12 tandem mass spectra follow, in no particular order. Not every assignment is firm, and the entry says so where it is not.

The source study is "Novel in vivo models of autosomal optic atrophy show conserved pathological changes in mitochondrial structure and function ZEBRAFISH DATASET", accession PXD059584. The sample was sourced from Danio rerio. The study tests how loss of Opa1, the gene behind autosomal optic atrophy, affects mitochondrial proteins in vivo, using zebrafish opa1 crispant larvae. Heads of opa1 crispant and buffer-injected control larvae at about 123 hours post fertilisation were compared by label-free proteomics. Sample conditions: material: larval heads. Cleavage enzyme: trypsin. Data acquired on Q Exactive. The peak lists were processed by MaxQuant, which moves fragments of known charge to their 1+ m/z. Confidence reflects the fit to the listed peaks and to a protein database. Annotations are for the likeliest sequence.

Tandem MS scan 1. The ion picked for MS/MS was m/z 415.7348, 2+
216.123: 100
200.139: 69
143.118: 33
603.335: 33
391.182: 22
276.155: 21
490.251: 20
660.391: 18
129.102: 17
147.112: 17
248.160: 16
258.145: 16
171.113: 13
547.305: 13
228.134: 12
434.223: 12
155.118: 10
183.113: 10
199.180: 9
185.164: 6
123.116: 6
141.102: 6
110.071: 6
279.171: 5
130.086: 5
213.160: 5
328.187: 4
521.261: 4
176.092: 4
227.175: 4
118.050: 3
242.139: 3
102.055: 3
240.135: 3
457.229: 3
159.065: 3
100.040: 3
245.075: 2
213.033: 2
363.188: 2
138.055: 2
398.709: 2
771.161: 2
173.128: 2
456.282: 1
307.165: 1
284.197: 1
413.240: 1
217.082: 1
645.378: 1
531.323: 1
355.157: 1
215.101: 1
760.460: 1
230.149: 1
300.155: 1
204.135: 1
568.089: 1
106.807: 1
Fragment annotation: 147.112 y1; 276.155 y2; 391.182 y3; 490.251 y4; 603.335 y5; 228.134 b2; 129.102 y1-H2O; 130.086 y1-NH3; 258.145 y2-H2O; 200.139 a2; 328.187 internal IVD; 457.229 internal IVDE; 102.055 Imm-E
Ranked matches:
#1 NIIVDEK	fairly high, 85%
Modified residues: none
Taxon: Danio rerio

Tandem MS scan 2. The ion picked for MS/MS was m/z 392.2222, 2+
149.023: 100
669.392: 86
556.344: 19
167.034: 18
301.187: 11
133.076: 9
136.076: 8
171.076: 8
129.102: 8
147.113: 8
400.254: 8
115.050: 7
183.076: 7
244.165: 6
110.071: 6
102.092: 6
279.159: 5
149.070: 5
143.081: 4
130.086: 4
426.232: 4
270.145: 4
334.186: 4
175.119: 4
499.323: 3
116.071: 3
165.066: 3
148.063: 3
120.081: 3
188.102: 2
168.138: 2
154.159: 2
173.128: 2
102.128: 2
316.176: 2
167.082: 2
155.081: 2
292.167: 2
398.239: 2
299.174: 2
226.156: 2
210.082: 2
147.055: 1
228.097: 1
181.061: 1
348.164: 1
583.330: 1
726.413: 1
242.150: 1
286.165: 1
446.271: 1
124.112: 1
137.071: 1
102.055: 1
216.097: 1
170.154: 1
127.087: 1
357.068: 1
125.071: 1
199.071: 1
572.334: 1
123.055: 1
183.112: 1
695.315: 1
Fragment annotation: no assignments
Ranked matches: unknown

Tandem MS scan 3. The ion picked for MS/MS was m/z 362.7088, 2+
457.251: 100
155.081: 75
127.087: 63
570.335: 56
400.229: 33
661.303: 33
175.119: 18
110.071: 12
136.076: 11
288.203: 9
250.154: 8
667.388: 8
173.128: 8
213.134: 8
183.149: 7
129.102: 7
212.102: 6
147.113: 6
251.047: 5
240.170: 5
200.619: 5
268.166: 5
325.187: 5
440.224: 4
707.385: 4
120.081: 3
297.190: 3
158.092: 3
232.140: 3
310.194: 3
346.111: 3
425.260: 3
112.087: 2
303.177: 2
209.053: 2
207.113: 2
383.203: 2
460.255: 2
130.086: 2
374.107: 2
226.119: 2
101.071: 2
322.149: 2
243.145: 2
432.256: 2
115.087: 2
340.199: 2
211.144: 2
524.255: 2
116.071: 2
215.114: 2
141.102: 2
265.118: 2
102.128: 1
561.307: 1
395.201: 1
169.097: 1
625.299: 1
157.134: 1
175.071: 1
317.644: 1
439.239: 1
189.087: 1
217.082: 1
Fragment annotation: 175.119 y1; 232.140 y2; 303.177 y3; 400.229 y4; 200.619 y4++; 457.251 y5; 570.335 y6; 667.388 y7; 155.081 b2; 268.166 b3; 325.187 b4; 158.092 y1-NH3; 215.114 y2-NH3; 383.203 y4-NH3; 440.224 y5-NH3; 250.154 b3-H2O; 127.087 a2; 240.170 a3; 297.190 a4; 141.102 internal PA-CO; 169.097 internal PA; 183.149 internal PL-CO; 211.144 internal PL; 226.119 internal GPA; 112.087 Imm-R-NH3
Ranked matches:
#1 GPLGPAGR	high, 98%
Modified residues: none
Taxon: Danio rerio

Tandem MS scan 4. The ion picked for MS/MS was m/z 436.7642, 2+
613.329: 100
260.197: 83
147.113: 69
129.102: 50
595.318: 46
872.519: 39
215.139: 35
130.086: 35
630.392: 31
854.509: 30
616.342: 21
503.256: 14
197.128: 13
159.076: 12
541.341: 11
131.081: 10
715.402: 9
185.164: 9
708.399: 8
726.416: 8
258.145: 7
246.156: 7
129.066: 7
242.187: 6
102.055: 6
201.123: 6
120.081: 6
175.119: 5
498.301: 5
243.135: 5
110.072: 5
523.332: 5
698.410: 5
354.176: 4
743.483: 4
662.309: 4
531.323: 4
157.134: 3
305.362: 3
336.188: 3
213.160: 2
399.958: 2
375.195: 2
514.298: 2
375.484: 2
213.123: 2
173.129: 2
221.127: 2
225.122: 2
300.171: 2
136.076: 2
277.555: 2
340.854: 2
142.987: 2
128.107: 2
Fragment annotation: 147.113 y1; 260.197 y2; 531.323 y4; 630.392 y5; 743.483 y6; 243.135 b2; 498.301 b4; 613.329 b5; 726.416 b6; 129.102 y1-H2O; 130.086 y1-NH3; 242.187 y2-H2O; 514.298 y4-NH3; 225.122 b2-H2O; 595.318 b5-H2O; 708.399 b6-H2O; 102.055 a1; 215.139 a2; 872.519 precursor; 185.164 internal IV-CO; 213.160 internal IV
Ranked matches:
#1 EIVRDIK	fairly high, 95%
Modified residues: none

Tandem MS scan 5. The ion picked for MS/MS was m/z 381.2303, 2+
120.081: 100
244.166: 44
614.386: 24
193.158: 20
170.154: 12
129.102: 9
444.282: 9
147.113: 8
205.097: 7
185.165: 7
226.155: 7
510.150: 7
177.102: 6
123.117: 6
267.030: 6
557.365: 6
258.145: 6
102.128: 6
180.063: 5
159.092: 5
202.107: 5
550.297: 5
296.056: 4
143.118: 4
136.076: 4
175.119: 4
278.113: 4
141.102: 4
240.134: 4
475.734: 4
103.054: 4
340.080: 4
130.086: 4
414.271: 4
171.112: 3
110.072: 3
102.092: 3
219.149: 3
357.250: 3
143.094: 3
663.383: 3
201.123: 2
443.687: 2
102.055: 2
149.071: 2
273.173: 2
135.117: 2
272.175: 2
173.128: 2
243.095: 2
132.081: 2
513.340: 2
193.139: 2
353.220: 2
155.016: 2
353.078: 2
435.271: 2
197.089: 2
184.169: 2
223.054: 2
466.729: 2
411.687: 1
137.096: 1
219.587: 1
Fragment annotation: 147.113 y1; 244.166 y2; 357.250 y3; 444.282 y4; 557.365 y5; 614.386 y6; 205.097 b2; 129.102 y1-H2O; 130.086 y1-NH3; 226.155 y2-H2O; 177.102 a2; 143.118 internal GI-CO; 171.112 internal GI; 173.128 internal IS-CO; 201.123 internal IS; 240.134 internal GIS-H2O; 258.145 internal GIS; 120.081 Imm-F
Ranked matches:
#1 FGISLPK	low, 50%
#2 FGLSIPK	low, 50%
The I/L forms fit the peaks equally well.

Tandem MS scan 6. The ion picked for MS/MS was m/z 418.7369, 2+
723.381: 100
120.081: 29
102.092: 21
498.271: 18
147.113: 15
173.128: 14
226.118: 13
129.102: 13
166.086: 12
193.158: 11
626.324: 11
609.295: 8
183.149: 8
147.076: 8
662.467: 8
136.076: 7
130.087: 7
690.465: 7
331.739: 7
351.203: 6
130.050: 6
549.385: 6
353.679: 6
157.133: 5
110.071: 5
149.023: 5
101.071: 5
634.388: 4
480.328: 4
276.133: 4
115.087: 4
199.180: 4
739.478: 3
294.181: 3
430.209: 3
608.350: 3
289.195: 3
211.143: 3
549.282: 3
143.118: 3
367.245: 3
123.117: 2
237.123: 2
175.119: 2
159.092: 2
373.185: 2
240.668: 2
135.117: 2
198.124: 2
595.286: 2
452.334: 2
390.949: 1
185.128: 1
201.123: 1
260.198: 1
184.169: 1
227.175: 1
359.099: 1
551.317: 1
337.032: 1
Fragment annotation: 147.113 y1; 294.181 y2; 351.203 y3; 498.271 y4; 626.324 y5; 723.381 y6; 211.143 b2; 129.102 y1-H2O; 130.087 y1-NH3; 609.295 y5-NH3; 353.679 y6-NH3++; 183.149 a2; 198.124 internal PQ-CO; 226.118 internal PQ; 276.133 internal QF; 373.185 internal PQF; 430.209 internal PQFG; 101.071 Imm-Q; 120.081 Imm-F
Ranked matches:
#1 LPQFGFK	low, 50%
#2 IPQFGFK	low, 50%
The I/L forms fit the peaks equally well.

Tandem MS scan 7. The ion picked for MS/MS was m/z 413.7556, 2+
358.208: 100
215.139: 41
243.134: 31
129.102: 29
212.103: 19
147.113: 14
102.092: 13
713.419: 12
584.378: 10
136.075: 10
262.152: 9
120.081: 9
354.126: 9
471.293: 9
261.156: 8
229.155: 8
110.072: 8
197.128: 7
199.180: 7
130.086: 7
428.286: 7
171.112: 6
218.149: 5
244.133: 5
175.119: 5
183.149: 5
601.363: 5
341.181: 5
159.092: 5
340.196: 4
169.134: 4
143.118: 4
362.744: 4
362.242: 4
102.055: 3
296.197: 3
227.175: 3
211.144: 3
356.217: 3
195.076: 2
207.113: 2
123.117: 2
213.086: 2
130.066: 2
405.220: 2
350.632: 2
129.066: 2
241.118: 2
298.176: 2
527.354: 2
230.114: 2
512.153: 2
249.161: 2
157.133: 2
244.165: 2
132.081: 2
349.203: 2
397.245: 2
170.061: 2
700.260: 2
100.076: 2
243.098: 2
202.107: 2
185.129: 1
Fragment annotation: 147.113 y1; 261.156 y2; 358.208 y3; 471.293 y4; 584.378 y5; 713.419 y6; 243.134 b2; 356.217 b3; 129.102 y1-H2O; 130.086 y1-NH3; 340.196 y3-H2O; 341.181 y3-NH3; 215.139 a2; 183.149 internal IP-CO; 199.180 internal II-CO; 211.144 internal IP; 212.103 internal PN; 227.175 internal II; 102.055 Imm-E
Ranked matches:
#1 IEIIPNK	fairly high, 95%
Modified residues: none
Taxon: Danio rerio

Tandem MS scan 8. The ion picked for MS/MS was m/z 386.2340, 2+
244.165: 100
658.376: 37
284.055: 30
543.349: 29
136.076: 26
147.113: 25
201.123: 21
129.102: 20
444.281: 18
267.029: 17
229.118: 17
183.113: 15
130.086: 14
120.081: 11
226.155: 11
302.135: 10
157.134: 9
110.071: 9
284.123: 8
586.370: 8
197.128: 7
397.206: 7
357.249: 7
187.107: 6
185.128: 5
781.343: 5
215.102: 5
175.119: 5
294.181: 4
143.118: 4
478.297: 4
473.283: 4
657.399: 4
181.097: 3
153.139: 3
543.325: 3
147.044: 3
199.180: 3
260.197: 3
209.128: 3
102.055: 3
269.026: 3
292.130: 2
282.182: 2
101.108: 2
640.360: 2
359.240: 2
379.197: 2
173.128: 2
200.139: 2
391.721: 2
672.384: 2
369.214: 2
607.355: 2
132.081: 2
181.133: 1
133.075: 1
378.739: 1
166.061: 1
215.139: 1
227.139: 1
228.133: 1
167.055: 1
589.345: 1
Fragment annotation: 147.113 y1; 244.165 y2; 357.249 y3; 444.281 y4; 543.349 y5; 658.376 y6; 229.118 b2; 129.102 y1-H2O; 130.086 y1-NH3; 226.155 y2-H2O; 227.139 y2-NH3; 640.360 y6-H2O; 397.206 b4-H2O; 201.123 a2; 187.107 internal VS; 215.102 internal DV; 284.123 internal DVS-H2O; 302.135 internal DVS; 101.108 Imm-K
Ranked matches:
#1 LDVSLPK	high, 98%
Modified residues: none

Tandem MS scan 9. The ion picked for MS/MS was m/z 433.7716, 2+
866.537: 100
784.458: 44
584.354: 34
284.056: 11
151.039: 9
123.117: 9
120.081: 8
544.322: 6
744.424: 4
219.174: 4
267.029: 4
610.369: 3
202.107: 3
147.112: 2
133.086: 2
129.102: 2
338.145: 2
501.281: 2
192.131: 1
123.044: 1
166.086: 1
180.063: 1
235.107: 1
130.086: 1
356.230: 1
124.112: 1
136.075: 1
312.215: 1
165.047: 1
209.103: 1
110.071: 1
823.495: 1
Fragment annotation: no assignments
Ranked matches: unknown

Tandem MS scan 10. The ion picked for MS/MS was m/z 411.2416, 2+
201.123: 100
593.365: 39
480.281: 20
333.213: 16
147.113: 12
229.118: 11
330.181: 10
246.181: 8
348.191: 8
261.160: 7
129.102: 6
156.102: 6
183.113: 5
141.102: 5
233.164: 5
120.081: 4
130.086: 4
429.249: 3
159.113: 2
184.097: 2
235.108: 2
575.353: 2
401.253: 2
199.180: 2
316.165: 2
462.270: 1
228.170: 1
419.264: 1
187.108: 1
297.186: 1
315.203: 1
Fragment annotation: 147.113 y1; 246.181 y2; 333.213 y3; 480.281 y4; 593.365 y5; 297.186 y5++; 229.118 b2; 129.102 y1-H2O; 130.086 y1-NH3; 228.170 y2-H2O; 315.203 y3-H2O; 462.270 y4-H2O; 575.353 y5-H2O; 201.123 a2; 159.113 internal SV-CO; 187.108 internal SV; 233.164 internal IF-CO; 235.108 internal FS; 261.160 internal IF; 330.181 internal IFS-H2O; 348.191 internal IFS; 120.081 Imm-F
Ranked matches:
#1 DIIFSVK	fairly high, 90%
Modified residues: none
Taxon: Danio rerio

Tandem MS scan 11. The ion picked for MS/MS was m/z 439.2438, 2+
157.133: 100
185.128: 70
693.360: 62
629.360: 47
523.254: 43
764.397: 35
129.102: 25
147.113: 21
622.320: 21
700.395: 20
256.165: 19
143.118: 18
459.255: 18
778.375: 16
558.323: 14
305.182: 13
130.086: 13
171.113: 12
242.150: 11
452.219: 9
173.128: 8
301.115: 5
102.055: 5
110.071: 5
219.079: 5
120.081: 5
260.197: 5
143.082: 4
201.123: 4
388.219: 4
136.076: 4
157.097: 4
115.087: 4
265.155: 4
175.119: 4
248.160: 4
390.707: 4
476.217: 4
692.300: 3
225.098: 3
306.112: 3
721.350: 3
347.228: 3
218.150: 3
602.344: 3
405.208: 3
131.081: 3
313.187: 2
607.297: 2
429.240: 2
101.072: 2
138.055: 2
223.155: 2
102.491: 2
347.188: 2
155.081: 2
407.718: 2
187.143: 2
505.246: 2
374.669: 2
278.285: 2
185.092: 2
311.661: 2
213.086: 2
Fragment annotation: 147.113 y1; 218.150 y2; 305.182 y3; 452.219 y4; 523.254 y5; 622.320 y6; 311.661 y6++; 693.360 y7; 764.397 y8; 185.128 b2; 256.165 b3; 129.102 y1-H2O; 130.086 y1-NH3; 201.123 y2-NH3; 388.219 y4-CH4SO; 459.255 y5-CH4SO; 505.246 y5-H2O; 558.323 y6-CH4SO; 629.360 y7-CH4SO; 700.395 y8-CH4SO; 157.133 a2; 115.087 internal AA-CO; 143.082 internal AA; 143.118 internal AV-CO; 171.113 internal AV; 219.079 internal AM[Oxidation]; 242.150 internal AAV; 306.112 internal AM[Oxidation]S; 313.187 internal AAVA
Ranked matches:
#1 LAAVAM[Oxidation]SAK	high, 99%
Modified residues: oxidation on M6
Taxon: Danio rerio

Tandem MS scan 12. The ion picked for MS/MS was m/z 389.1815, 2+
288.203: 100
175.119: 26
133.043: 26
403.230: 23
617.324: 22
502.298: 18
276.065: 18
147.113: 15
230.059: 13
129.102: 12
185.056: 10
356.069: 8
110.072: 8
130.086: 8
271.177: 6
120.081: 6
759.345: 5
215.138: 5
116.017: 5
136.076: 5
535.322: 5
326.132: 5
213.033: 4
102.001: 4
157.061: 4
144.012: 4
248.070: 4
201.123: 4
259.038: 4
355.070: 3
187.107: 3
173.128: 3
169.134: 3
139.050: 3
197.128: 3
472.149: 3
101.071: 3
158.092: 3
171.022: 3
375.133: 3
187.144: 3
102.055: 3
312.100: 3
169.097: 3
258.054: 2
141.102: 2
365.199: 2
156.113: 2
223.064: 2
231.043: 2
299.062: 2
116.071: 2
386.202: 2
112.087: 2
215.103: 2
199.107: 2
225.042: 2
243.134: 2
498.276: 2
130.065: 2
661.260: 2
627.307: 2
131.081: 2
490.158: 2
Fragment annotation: no assignments
Ranked matches: not identified